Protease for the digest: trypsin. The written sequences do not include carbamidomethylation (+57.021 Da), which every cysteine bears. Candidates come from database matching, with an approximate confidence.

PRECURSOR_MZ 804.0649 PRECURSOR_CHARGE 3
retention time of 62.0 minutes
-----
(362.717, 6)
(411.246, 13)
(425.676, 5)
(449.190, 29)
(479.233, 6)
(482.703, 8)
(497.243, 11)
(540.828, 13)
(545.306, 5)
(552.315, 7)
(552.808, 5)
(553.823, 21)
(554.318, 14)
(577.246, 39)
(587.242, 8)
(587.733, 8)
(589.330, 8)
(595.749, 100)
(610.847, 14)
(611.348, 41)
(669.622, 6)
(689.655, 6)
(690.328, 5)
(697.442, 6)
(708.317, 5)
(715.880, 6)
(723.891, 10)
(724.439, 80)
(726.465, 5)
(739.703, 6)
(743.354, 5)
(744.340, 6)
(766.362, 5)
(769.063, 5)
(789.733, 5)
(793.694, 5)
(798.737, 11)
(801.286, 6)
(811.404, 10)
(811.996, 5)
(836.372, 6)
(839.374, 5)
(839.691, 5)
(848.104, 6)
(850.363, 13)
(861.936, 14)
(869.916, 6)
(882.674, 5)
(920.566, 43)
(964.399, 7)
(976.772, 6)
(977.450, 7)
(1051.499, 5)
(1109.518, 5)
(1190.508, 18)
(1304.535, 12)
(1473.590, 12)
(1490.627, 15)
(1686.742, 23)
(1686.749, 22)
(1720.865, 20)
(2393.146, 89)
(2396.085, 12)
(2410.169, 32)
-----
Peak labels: y3 (449.19), y4 (577.25), y5 (690.33), y6 (850.36), y6++ (425.68), y7 (964.40), y7++ (482.70), y9 (1190.51), y9++ (595.75), b6 (611.35), b11++ (610.85), b13++ (723.89), b15 (1720.87), y9-NH3++ (587.24), b19-H2O++ (1109.52), p (2410.17)
ID: RGIAVNVPVWQPENCIQCNR [strong, 90%]
Theoretical neutral mass: 2409.1794 Da | Intensity explained: 38% | Bonds covered: 7 of 19 | Order not shown by the fragments: R1-N6, V7-Q11, P12-E13, C18-R20